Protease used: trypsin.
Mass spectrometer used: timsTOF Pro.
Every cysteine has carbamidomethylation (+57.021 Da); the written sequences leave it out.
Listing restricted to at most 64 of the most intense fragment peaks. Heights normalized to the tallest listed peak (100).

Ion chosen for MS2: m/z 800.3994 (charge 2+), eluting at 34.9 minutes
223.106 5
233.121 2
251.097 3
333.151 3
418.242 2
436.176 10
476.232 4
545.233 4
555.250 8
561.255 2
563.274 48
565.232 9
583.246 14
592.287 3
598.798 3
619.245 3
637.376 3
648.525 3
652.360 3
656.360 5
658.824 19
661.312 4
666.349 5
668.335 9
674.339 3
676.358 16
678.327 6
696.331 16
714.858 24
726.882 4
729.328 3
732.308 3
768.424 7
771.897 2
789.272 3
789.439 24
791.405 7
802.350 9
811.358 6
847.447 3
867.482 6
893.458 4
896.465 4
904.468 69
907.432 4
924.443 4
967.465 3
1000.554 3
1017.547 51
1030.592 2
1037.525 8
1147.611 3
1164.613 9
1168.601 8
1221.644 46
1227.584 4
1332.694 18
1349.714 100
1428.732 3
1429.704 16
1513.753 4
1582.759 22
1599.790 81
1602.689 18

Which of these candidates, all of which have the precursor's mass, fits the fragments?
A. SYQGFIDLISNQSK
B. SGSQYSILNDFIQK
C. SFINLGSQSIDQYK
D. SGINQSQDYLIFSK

Best fit: A
How many b and y ions match? 14 for A, 0 for B, 2 for C and 0 for D.

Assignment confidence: 99%
Assignments: 223.106 is a(2); 251.097 is b(2); 333.151 is QGF internal; 436.176 is b(4); 555.250 is a(5); 563.274 is y(5); 565.232 is b(5)-H2O; 583.246 is b(5); 666.349 is y(12)-H2O²⁺; 668.335 is a(6); 676.358 is y(6); 678.327 is b(6)-H2O; 696.331 is b(6); 789.439 is y(7); 791.405 is prec-H2O²⁺; 811.358 is b(7); 904.468 is y(8); 924.443 is b(8); 1017.547 is y(9); 1037.525 is b(9); 1147.611 is y(10)-NH3; 1164.613 is y(10); 1221.644 is y(11); 1349.714 is y(12); 1599.790 is prec